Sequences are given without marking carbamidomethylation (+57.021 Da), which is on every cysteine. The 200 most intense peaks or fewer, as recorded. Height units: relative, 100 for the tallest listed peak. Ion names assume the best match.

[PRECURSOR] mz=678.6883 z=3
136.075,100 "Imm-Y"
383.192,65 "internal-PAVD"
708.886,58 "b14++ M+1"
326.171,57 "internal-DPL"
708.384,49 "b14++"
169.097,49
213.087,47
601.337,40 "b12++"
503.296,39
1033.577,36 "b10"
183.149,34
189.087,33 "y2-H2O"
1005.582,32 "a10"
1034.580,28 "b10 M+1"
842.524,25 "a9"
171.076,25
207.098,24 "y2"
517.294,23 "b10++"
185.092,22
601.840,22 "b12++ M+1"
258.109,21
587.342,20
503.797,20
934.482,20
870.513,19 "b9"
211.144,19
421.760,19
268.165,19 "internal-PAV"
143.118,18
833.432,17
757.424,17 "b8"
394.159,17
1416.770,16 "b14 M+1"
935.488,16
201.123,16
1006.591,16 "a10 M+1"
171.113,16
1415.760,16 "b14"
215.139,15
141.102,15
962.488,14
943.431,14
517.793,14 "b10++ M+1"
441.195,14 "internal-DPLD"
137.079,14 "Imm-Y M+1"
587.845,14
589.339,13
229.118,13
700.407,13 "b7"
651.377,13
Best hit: SRGLASKGIYPAVDPLDSTS [0.90]
Mods: none
Elemental formula: C88H144N24O31
Calculated monoisotopic mass: 2033.0429 Da
Share of listed intensity explained: 58%
Bonds covered: 7 of 19
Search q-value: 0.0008
Stretches of unproven order: S1-K7, P11-A12, V13-D14, P15-S18, T19-S20

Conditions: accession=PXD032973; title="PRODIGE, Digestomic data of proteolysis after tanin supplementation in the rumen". Sampled organism(s): Medicago x varia. Proteolytic digestion was not part of the sample preparation.